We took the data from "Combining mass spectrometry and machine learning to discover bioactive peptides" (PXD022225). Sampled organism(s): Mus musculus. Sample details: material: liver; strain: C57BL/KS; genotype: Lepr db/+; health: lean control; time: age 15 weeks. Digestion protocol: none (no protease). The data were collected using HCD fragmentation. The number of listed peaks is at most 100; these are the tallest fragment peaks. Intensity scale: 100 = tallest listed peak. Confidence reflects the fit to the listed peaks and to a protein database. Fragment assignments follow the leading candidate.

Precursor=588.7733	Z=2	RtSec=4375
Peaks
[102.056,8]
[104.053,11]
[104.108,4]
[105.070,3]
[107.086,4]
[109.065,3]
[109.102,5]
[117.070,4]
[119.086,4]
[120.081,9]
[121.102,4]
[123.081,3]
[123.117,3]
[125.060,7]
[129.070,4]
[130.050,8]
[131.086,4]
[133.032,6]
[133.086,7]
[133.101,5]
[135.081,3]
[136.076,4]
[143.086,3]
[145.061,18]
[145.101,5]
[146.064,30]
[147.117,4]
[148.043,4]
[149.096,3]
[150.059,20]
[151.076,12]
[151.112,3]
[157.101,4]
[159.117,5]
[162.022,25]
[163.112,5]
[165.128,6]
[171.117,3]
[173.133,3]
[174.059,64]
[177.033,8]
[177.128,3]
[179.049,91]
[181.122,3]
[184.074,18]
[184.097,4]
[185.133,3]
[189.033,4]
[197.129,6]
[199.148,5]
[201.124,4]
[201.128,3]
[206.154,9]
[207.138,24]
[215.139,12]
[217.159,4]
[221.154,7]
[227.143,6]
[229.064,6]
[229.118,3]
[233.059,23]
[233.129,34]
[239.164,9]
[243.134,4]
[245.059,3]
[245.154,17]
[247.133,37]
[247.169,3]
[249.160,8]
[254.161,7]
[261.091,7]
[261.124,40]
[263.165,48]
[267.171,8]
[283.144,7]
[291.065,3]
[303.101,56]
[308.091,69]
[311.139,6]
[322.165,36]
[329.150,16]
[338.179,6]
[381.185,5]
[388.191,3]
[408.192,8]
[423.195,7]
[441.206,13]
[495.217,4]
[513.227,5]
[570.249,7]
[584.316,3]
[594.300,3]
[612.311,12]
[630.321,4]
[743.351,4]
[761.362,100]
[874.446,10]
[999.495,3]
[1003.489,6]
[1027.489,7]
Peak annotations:
150.059  y(1) +M
761.362  y(6)
381.185  y(6) 2+
874.446  y(7) +I
1003.489  y(8) +E
174.059  b(1) +[+42.0106]-M
303.101  b(2) +E
1027.489  b(8)
261.091  y(2)-H2O
743.351  y(6)-H2O
146.064  a(1)
388.191  a(3)
999.495  a(8)
612.311  internal-PRQTE
102.056  imm. E
104.053  imm. M
Shortlist:
#1 [+42.0106]-MEIPRQTEM	0.95
Elemental formula: C48H81N13O17S2 | Theoretical neutral mass: 1175.5315 Da | Share of listed intensity explained: 29% | Bonds covered: 4 of 8 | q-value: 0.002 | Protein: Sodium-coupled neutral amino acid transporter 3 (Slc38a3, Q9DCP2) | Protein positions: 1-9 | Organism: Mus musculus | Precursor neutral mass: 1175.532 Da | Residues whose order the peaks leave open: P4-E8